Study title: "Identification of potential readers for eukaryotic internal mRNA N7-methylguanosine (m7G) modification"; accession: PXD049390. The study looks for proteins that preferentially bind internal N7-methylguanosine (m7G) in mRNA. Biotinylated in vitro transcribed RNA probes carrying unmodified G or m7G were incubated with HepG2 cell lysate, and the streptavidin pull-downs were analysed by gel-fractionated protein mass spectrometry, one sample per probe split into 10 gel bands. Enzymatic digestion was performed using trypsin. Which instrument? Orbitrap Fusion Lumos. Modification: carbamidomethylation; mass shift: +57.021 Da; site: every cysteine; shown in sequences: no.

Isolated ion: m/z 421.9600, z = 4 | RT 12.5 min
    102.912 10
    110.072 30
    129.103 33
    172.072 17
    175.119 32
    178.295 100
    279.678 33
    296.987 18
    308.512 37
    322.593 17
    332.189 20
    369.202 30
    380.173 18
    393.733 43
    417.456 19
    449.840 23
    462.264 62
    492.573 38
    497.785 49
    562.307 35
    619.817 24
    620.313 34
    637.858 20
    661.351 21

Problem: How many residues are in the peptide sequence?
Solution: Length: 14 residues.

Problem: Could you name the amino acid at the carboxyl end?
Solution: Arginine, symbol R.

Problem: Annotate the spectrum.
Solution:
y7 2+	462.264
y8 2+	497.785
y6 2+	393.733
y7 3+	308.512
y9 2+	562.307
y10 2+ isotope	620.313
y4 2+	279.678
y1	175.119
imm H	110.072
y10 2+	619.817
y8 3+	332.189
prec-H2O 4+	417.456
int. GN	172.072

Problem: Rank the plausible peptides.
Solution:
#1 KGNM(ox)DEAHIDQVRR, confident

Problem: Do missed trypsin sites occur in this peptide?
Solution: The count is 2, after K1 and R13.

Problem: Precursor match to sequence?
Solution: Taking 421.9601 as the calculated m/z, the error equals -0.1 ppm.